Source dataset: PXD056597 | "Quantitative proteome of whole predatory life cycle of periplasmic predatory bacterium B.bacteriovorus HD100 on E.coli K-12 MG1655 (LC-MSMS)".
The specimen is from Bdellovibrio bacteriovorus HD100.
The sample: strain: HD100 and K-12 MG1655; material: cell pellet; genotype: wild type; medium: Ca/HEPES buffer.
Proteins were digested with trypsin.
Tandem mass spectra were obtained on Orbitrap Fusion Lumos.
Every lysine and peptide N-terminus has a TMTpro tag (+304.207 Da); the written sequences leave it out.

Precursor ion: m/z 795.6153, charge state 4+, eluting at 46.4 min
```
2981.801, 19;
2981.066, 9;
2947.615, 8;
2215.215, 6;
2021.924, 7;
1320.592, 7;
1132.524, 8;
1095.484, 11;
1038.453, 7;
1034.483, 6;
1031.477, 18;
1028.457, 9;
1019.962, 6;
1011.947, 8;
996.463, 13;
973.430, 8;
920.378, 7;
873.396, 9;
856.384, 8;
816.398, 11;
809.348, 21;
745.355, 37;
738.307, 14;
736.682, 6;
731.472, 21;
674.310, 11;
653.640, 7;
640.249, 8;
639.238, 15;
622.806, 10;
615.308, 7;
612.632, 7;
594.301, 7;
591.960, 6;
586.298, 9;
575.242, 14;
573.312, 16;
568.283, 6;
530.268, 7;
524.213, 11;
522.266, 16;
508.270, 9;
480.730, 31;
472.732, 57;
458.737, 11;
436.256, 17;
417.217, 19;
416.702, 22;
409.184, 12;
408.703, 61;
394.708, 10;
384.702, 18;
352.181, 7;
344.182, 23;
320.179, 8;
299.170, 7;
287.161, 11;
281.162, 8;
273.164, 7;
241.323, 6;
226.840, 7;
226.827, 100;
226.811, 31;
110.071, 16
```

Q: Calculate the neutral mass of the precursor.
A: 3178.432 Da, i.e. (m/z − 1.00728) × 4.

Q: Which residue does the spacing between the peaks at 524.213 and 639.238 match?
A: The separation is 115.025, consistent with aspartate (D) at residue mass 115.027.

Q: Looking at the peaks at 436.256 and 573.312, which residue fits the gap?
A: The step is 137.056; histidine (H) has residue mass 137.059 and matches it.

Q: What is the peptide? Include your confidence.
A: MHNEQVQGLVSHDGM(+15.99)TGTQAVDDM(+15.99)SR
Match confidence: 99%

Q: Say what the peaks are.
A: 408.703 (b4++), 472.732 (b5++), 344.182 (b3++), 809.348 (y7), 1031.477 (y10-CH4SO), 436.256 (b1), 522.266 (b6++), 573.312 (b2), 110.071 (imm H), 639.238 (y5), 738.307 (y6), 575.242 (y5-CH4SO), 409.184 (y3), 674.310 (y6-CH4SO), 524.213 (y4), 287.161 (b2++), 816.398 (b4), 1095.484 (y10), 586.298 (b7++), 1132.524 (y11-CH4SO), 973.430 (b24+++), 1038.453 (y9), 299.170 (int(QGL)), 920.378 (y8-NH3), 1034.483 (b16-NH3++)

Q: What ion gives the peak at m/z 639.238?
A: The signal at m/z 639.238 corresponds to y5, namely the last 5 residues (DDMSR), charge 1+.

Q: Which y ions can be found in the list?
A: y3, y4, y5, y6, y7, y9 and y10.

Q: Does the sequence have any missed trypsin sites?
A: None present.